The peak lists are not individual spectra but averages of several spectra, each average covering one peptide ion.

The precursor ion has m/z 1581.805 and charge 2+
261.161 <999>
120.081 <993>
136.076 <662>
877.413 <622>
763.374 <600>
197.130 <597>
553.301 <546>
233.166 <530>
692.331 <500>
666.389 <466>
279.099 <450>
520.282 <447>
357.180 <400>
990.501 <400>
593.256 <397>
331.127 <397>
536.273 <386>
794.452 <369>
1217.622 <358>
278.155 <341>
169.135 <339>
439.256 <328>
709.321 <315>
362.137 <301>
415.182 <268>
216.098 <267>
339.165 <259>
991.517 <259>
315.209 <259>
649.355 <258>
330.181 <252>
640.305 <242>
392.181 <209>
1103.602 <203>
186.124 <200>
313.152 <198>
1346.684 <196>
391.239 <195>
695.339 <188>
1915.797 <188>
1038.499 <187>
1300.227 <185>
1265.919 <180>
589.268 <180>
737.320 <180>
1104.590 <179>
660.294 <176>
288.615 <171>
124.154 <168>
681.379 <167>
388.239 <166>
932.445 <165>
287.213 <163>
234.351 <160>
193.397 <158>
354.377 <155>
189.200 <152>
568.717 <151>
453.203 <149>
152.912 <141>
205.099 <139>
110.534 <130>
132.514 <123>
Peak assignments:
ion	m/z
y2 +MK	278.16
y3 +L	391.24
y4 +E	520.28
y6 +GD	692.33
y7 +A	763.37
y8 +N	877.41
y9 +L	990.50
y10 +L	1103.60
y11 +N	1217.62
b2 +FL	261.16
b5 +YDT	640.31
b10	1038.50
b6-NH3	737.32
a2	233.17
int. DTN	331.13
int. N[Deamidated]LQ	357.18
int. LYD	392.18
int. GDEL	415.18
int. PVIE	439.26
immonium F	120.08
immonium Y	136.08
y9 isotope	991.52
y10 isotope	1104.59
Hits:
- FLYDTNVGAGLPVIEN[Deamidated]LQNLLNAGDELMK (0.65)
- FLYDTNVGAGLPVIENLQN[Deamidated]LLNAGDELMK (0.15)
- FLYDTN[Deamidated]VGAGLPVIENLQNLLNAGDELMK (0.05)

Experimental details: Taxon: Escherichia coli. Fragmentation by HCD.